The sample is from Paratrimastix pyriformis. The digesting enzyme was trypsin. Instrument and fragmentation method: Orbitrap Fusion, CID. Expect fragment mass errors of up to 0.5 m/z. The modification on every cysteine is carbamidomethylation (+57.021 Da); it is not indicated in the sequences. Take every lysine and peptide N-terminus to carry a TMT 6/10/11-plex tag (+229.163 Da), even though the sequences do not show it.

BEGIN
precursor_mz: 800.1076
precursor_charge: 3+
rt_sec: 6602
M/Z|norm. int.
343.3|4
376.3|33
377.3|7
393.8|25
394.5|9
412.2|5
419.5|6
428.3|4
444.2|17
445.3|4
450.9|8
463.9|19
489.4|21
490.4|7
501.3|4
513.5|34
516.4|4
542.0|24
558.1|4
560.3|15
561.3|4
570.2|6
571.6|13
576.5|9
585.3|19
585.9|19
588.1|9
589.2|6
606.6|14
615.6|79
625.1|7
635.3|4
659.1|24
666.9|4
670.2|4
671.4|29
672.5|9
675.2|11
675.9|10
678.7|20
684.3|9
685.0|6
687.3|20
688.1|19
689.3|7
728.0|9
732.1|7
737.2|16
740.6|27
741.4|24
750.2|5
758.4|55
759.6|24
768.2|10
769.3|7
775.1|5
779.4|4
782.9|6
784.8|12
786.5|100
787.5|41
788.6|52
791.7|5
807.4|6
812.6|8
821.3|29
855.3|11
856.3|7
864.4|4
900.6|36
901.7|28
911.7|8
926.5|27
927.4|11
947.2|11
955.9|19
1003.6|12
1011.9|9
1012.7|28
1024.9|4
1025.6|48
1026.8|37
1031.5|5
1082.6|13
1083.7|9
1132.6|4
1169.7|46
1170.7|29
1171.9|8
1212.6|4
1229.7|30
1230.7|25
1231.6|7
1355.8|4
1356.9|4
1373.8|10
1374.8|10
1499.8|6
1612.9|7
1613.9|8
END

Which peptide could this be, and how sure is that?
1) SPSGLSPAVGSPTMNPEALK [99%]

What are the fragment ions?
786.5: y5
615.6: y9++
758.4: b6
1025.6: b9
1169.7: b11
787.5: y5 isotope
1026.8: b9 isotope
900.6: y6
513.5: b9++
376.3: y1
1229.7: y9
1170.7: b11 isotope
671.4: b5
821.3: y14++
926.5: b8
1230.7: y9 isotope
393.8: y5++
659.1: y10++
759.6: b6 isotope
542.0: b10++
489.4: y2
687.3: y11++
463.9: b8++
585.3: b11++
737.2: y12++
560.3: y3
1082.6: b10
927.4: b8 isotope
1374.8: y11 isotope
1373.8: y11
1083.7: b10 isotope
576.5: b11-H2O++
728.0: y12-H2O++
684.3: b13++
1613.9: b15 isotope
450.9: y6++
377.3: y1 isotope
1612.9: b15
490.4: y2 isotope
1031.5: y7
501.3: b3
561.3: y3 isotope
864.4: y15++
1212.6: y9-NH3
516.4: y7++
1132.6: y8
1355.8: y11-H2O

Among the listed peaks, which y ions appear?
y1, y2, y3, y5, y6, y7, y8, y9, y10, y11, y12, y14 and y15.

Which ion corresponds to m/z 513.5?
That peak, m/z 513.5, is b9++: the first 9 residues (SPSGLSPAV), charge 2+.

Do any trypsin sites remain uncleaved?
Zero missed sites.